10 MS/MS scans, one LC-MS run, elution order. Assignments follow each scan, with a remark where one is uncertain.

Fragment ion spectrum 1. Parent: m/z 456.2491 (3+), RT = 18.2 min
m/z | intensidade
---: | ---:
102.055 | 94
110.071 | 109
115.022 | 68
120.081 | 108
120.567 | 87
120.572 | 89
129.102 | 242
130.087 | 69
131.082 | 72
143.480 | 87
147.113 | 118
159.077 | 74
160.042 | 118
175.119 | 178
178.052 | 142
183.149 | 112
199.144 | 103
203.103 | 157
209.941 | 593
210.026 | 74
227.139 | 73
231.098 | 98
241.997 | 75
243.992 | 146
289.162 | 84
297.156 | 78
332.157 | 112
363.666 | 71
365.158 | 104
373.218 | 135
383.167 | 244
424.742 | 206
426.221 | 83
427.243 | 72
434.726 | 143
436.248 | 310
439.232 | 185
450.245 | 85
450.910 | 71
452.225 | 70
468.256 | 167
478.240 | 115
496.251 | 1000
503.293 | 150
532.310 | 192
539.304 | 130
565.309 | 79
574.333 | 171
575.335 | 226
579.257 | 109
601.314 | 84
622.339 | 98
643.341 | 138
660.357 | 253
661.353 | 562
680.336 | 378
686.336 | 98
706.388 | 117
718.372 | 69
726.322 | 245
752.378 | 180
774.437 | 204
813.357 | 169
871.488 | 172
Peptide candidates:
- (+57.02)-HSTLPLEEQKK | 0.55
- H(+57.02)STLPLEEQKK | 0.20
Peak labels (first sequence):
- 147.113: y1
- 532.310: y4
- 661.353: y5
- 774.437: y6
- 871.488: y7
- 436.248: y7^2
- 383.167: b3
- 496.251: b4
- 297.156: b5^2
- 706.388: b6
- 129.102: y1-18
- 130.087: y1-17
- 643.341: y5-18
- 427.243: y7-18^2
- 365.158: b3-18
- 478.240: b4-18
- 468.256: a4
- 450.245: precursor-18^3
- 102.055: Imm-E
- 110.071: Imm-H

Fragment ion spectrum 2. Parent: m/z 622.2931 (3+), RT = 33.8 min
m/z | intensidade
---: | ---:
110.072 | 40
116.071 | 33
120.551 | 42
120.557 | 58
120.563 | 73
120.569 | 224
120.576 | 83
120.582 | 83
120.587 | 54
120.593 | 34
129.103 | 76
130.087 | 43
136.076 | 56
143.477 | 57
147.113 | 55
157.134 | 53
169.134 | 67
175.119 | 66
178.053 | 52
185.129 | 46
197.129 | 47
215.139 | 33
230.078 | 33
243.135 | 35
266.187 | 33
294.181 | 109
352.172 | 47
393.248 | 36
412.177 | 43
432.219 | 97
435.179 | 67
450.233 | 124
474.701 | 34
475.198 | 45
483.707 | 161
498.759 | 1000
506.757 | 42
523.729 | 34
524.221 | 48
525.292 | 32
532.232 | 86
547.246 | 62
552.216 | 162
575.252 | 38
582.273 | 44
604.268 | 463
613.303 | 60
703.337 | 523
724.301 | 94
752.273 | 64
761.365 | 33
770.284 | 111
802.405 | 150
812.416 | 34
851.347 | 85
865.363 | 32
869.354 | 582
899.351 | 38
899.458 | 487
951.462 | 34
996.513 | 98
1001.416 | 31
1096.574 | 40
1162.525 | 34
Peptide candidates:
- NDNAHW(+31.99)VPPVVGDQER | 0.90
Modifications: dioxidation on W6
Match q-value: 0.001
Peak labels:
- 175.119: y1
- 432.219: y3
- 547.246: y4
- 604.268: y5
- 703.337: y6
- 352.172: y6^2
- 802.405: y7
- 899.458: y8
- 450.233: y8^2
- 996.513: y9
- 498.759: y9^2
- 230.078: b2
- 552.216: b5
- 770.284: b6
- 869.354: b7
- 435.179: b7^2
- 483.707: b8^2
- 532.232: b9^2
- 1162.525: b10
- 752.273: b6-18
- 851.347: b7-18
- 474.701: b8-18^2
- 475.198: b8-17^2
- 524.221: a5
- 169.134: internal VP-28
- 197.129: internal VP
- 294.181: internal VPP
- 393.248: internal VPPV
- 110.072: Imm-H

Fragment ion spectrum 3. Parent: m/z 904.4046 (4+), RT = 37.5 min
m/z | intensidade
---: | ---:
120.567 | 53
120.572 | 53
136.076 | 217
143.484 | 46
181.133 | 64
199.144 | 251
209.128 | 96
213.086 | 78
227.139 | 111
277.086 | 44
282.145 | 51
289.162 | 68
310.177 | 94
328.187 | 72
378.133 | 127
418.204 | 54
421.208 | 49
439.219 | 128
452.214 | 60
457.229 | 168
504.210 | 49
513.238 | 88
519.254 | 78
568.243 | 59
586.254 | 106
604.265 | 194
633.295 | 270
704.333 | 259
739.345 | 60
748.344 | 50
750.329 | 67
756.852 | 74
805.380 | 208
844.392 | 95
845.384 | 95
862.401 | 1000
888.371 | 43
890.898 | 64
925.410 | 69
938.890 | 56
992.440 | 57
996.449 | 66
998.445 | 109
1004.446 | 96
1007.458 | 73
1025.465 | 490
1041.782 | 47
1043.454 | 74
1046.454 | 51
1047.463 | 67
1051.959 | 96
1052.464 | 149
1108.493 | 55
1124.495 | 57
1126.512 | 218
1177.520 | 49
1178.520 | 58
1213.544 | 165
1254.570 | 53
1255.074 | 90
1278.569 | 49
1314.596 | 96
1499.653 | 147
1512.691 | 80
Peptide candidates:
- (+42.01)-ALTEM(+15.99)PDYQAADERPNNQPTTSTYGTANTENR | 0.85
Modifications: acetylation on the N-terminus and oxidation on M5
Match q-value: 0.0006
Peak labels:
- 289.162: y2
- 418.204: y3
- 519.254: y4
- 633.295: y5
- 704.333: y6
- 805.380: y7
- 862.401: y8
- 1025.465: y9
- 513.238: y9^2
- 1126.512: y10
- 1213.544: y11
- 1314.596: y12
- 1512.691: y14
- 756.852: y14^2
- 1254.570: y23^2
- 1004.446: y27^3
- 227.139: b2
- 328.187: b3
- 457.229: b4
- 604.265: b5
- 1051.959: b18^2
- 844.392: y8-18
- 1007.458: y9-18
- 1108.493: y10-18
- 748.344: y14-17^2
- 209.128: b2-18
- 310.177: b3-18
- 439.219: b4-18
- 586.254: b5-18
- 1043.454: b18-17^2
- 199.144: a2
- 213.086: internal PD
- 277.086: internal EM(+15.99)
- 378.133: internal TEM(+15.99)
- 504.210: internal PDYQ
- 136.076: Imm-Y
- 1052.464: b18^2 13C
- 1255.074: y23^2 13C

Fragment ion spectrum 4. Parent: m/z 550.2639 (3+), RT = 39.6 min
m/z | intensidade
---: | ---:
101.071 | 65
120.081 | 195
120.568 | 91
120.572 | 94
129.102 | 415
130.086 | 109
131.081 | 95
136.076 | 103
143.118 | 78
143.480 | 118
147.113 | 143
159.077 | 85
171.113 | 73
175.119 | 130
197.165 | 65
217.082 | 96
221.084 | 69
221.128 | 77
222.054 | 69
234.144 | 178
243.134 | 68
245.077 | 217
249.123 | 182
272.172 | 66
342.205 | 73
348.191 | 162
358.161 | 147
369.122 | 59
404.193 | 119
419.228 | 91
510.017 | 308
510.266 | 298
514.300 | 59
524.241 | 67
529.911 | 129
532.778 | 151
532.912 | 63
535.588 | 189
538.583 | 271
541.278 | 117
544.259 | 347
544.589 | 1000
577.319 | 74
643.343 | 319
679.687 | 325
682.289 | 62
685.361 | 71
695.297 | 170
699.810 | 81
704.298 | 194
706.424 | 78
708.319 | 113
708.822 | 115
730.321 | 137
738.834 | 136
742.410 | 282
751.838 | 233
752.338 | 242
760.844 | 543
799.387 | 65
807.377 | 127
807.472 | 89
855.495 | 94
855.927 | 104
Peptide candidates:
- KLEVFNTSDTLESK and a calcium ion in place of two protons (+37.947 Da), position not fixed by the fragments | 0.30
Peak labels:
- 147.113: y1
- 234.144: y2
- 577.319: y5
- 704.298: y12^2
- 760.844: y13^2
- 708.319: b12^2
- 751.838: b13^2
- 129.102: y1-18
- 130.086: y1-17
- 695.297: y12-18^2
- 699.810: b12-17^2
- 544.259: precursor-18^3
- 544.589: precursor-17^3
- 120.081: Imm-F
- 708.822: b12^2 13C
- 752.338: b13^2 13C

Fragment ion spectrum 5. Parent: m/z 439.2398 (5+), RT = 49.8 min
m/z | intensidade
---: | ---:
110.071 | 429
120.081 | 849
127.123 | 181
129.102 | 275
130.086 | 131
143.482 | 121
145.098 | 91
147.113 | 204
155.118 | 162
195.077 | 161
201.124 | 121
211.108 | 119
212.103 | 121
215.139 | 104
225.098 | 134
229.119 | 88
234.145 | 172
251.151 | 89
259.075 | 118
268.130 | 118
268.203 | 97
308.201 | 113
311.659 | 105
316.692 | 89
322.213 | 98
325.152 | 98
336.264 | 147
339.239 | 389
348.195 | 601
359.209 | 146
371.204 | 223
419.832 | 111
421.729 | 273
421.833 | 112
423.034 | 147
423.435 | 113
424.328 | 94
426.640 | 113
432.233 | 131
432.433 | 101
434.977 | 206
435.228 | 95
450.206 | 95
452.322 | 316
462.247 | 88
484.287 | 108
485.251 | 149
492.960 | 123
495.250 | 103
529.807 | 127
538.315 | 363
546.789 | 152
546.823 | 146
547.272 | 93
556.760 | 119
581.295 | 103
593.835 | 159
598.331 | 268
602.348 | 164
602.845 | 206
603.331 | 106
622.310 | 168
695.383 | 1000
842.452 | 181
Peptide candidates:
- (+26.02)-KLALTASHINQM(+15.99)FPNIHSK | 0.90
Modifications: an acetaldehyde adduct on the N-terminus and oxidation on M12
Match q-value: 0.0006
Peak labels:
- 147.113: y1
- 234.145: y2
- 371.204: y3
- 484.287: y4
- 598.331: y5
- 695.383: y6
- 348.195: y6^2
- 842.452: y7
- 421.729: y7^2
- 495.250: y8^2
- 547.272: y14^3
- 155.118: b1
- 268.203: b2
- 339.239: b3
- 452.322: b4
- 538.315: b10^2
- 359.209: b10^3
- 602.348: b11^2
- 129.102: y1-18
- 130.086: y1-17
- 322.213: b3-17
- 529.807: b10-17^2
- 593.835: b11-17^2
- 127.123: a1
- 424.328: a4
- 212.103: internal PN
- 215.139: internal LT
- 225.098: internal SH
- 251.151: internal HI
- 462.247: internal PNIH
- 110.071: Imm-H
- 120.081: Imm-F
- 602.845: b11^2 13C

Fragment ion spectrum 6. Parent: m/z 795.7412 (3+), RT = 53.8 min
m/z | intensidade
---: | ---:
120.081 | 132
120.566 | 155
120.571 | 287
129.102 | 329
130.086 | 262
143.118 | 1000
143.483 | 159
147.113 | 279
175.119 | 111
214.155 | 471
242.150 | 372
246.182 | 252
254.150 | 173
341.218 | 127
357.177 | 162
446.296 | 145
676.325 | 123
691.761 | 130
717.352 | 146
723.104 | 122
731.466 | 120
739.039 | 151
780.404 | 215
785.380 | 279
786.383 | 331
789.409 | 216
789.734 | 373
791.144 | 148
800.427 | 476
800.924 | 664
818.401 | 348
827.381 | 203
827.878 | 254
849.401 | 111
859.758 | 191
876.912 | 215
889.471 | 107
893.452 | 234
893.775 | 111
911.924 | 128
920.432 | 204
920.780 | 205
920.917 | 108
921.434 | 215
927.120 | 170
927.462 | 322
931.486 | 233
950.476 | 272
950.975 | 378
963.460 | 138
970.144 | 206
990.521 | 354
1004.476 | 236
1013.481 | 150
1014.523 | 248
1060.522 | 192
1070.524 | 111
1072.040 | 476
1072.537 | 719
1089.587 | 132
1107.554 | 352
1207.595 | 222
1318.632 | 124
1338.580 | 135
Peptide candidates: unknown

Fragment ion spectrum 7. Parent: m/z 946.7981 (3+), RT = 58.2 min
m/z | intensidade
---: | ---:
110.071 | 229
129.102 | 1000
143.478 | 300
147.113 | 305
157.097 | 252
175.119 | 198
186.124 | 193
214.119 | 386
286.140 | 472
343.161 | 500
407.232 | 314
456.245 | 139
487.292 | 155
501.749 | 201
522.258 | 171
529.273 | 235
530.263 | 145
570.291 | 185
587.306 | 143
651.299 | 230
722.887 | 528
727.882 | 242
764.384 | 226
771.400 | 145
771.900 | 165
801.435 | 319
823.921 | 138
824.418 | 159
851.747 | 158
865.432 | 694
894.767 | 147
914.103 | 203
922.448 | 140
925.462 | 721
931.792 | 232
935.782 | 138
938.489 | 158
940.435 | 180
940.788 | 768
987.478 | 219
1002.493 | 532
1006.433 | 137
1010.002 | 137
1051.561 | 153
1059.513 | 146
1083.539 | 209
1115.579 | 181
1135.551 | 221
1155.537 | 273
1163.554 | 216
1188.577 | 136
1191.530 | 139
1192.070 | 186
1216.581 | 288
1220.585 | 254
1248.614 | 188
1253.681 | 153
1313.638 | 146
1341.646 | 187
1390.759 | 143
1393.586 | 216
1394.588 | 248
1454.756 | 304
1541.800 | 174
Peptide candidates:
- (+57.02)-VGELNC(+57.02)FEYKSPLEIHTIEDM(+15.99)IK | 0.85
Modifications: carbamidomethylation on the N-terminus, carbamidomethylation on C6 and oxidation on M21
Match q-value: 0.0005
Peak labels:
- 147.113: y1
- 407.232: y3
- 522.258: y4
- 651.299: y5
- 764.384: y6
- 865.432: y7
- 1002.493: y8
- 501.749: y8^2
- 1115.579: y9
- 1454.756: y12
- 727.882: y12^2
- 1541.800: y13
- 771.400: y13^2
- 1192.070: y19^2
- 1248.614: y20^2
- 1341.646: y22^2
- 894.767: y22^3
- 157.097: b1
- 214.119: b2
- 343.161: b3
- 456.245: b4
- 570.291: b5
- 1006.433: b8
- 987.478: b16^2
- 1216.581: b20^2
- 587.306: y5-64
- 801.435: y7-64
- 938.489: y8-64
- 1390.759: y12-64
- 129.102: a1
- 186.124: a2
- 925.462: precursor-64^3
- 940.788: precursor-18^3
- 110.071: Imm-H
- 771.900: y13^2 13C

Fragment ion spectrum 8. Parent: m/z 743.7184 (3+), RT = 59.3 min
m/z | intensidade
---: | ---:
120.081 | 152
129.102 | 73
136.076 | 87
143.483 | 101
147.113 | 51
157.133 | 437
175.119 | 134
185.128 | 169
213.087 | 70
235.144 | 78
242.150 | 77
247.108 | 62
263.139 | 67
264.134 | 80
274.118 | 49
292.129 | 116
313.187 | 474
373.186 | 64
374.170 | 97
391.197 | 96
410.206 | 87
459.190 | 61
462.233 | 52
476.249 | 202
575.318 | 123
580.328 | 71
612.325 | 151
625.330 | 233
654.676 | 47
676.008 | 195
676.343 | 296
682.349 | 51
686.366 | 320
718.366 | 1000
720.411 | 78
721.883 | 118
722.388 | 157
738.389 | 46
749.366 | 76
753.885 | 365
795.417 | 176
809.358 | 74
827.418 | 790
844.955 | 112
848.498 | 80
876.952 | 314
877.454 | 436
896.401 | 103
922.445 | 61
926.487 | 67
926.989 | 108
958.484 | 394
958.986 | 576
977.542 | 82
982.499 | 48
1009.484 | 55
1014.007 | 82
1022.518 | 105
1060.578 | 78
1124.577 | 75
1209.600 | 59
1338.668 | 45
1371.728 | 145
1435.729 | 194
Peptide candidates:
- AIQYVFAPDVM(+15.99)EK(+58.01)DFLLR | 0.35
Peak labels:
- 175.119: y1
- 185.128: b2
- 313.187: b3
- 476.249: b4
- 575.318: b5
- 722.388: b6
- 1014.007: y16-18^2
- 157.133: a2
- 391.197: internal QYV
- 410.206: internal YVF
- 459.190: internal PDVM(+15.99)
- 120.081: Imm-F
- 136.076: Imm-Y

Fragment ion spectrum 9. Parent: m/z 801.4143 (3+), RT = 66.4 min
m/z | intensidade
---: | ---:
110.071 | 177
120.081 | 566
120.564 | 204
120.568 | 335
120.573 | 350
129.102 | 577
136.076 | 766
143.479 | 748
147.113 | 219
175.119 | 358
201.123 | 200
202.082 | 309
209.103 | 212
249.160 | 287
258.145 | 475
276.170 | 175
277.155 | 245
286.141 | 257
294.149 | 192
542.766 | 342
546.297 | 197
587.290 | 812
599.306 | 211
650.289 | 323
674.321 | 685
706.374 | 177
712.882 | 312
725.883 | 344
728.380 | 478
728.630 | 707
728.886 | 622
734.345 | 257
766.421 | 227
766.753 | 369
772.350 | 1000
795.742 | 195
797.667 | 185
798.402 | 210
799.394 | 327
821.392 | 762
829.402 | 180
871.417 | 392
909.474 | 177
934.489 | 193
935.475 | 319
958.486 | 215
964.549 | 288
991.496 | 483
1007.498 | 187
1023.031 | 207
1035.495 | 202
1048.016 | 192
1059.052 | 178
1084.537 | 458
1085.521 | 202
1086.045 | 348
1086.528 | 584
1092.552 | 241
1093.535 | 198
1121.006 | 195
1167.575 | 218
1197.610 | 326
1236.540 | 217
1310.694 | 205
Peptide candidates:
- VE(+57.02)PERSITDILTGLFSPGSGNR | 0.20
- (+57.02)-VEPERSITDILTGLFSPGSGNR | 0.15
Peak labels (first sequence):
- 175.119: y1
- 587.290: y6
- 294.149: y6^2
- 674.321: y7
- 821.392: y8
- 991.496: y10
- 1092.552: y11
- 1059.052: y20^2
- 286.141: b2
- 1084.537: b9
- 542.766: b9^2
- 1197.610: b10
- 599.306: b10^2
- 1310.694: b11
- 706.374: b12^2
- 725.883: b13-18^2
- 258.145: a2
- 795.742: precursor-17^3
- 202.082: internal GSG
- 120.081: Imm-F

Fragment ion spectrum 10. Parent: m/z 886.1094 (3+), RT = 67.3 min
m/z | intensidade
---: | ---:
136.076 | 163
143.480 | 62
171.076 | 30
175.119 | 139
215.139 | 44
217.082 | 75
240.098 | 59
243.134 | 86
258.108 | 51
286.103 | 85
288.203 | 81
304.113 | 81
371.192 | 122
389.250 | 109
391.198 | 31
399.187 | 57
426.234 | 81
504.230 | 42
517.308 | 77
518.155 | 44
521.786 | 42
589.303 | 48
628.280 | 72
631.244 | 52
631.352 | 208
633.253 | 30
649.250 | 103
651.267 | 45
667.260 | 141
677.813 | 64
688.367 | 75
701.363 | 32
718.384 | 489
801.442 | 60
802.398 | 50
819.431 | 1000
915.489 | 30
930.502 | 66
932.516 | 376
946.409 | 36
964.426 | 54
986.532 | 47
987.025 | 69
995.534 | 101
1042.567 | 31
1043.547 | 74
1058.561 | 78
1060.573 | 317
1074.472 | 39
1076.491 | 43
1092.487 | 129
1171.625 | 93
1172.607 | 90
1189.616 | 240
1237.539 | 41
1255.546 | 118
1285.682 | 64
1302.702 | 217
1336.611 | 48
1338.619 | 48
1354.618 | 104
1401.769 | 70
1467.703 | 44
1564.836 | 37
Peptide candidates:
- TDSLSM(+31.99)PSIQYVLEQLTSNQTLR | 0.90
Modifications: dioxidation on M6
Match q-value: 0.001
Peak labels:
- 175.119: y1
- 288.203: y2
- 389.250: y3
- 517.308: y4
- 631.352: y5
- 718.384: y6
- 819.431: y7
- 932.516: y8
- 1060.573: y9
- 1189.616: y10
- 1302.702: y11
- 1401.769: y12
- 1564.836: y13
- 995.534: y17^2
- 217.082: b2
- 304.113: b3
- 504.230: b5
- 667.260: b6
- 964.426: b9
- 1092.487: b10
- 1255.546: b11
- 1354.618: b12
- 1467.703: b13
- 701.363: y6-17
- 802.398: y7-17
- 915.489: y8-17
- 1042.567: y9-18
- 1043.547: y9-17
- 521.786: y9-18^2
- 1285.682: y11-17
- 986.532: y17-18^2
- 987.025: y17-17^2
- 286.103: b3-18
- 399.187: b4-18
- 649.250: b6-18
- 1074.472: b10-18
- 1237.539: b11-18
- 1336.611: b12-18
- 215.139: internal LT
- 240.098: internal EQ-18
- 243.134: internal LE
- 258.108: internal EQ
- 371.192: internal LEQ
- 391.198: internal QYV
- 426.234: internal PSIQ
- 688.367: internal PSIQYV
- 136.076: Imm-Y

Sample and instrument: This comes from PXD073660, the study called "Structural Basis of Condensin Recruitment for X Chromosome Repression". Sample species: Caenorhabditis elegans. Sample conditions: treatment: BS3 cross-linking; dose: 0.5 mM BS3; extract: in-gel trypsin digest of cross-linked bands. Proteins were cut into peptides with trypsin. The mass spectrometer used for acquisition was Orbitrap Ascend.